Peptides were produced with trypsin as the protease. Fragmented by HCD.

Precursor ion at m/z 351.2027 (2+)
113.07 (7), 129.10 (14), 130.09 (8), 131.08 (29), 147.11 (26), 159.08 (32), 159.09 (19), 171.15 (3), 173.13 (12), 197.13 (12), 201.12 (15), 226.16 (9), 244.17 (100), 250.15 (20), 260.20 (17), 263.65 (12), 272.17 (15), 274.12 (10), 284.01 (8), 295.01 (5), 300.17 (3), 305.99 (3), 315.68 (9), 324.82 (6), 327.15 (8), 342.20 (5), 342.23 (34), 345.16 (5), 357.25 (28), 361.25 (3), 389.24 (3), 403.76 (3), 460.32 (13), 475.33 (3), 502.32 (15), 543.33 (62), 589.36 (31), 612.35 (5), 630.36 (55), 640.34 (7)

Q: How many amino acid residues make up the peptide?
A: Peptide length = 6 residues.

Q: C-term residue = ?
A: Lysine [K].

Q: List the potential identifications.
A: ASWLPK
Posterior probability: 0.98
Not ruled out: none

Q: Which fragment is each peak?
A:
y1: 147.11
y2: 244.17
y3: 357.25
y4: 543.33
y4 2+: 272.17
y5: 630.36
y5 2+: 315.68
b2: 159.08
b3: 345.16
y1-H2O: 129.10
y1-NH3: 130.09
y2-H2O: 226.16
y4-NH3 2+: 263.65
y5-H2O: 612.35
b3-H2O: 327.15
a2: 131.08
precursor-H2O 2+: 342.20
SW internal: 274.12
WL internal: 300.17
imm W: 159.09

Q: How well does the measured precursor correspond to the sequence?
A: Theoretical m/z 351.2027; mass error +0.1 ppm.

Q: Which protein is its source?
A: Zinc finger protein 638 (ZNF638, Q14966), residues 390 to 395.

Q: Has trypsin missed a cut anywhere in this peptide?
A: None present.

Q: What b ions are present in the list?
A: b2 and b3.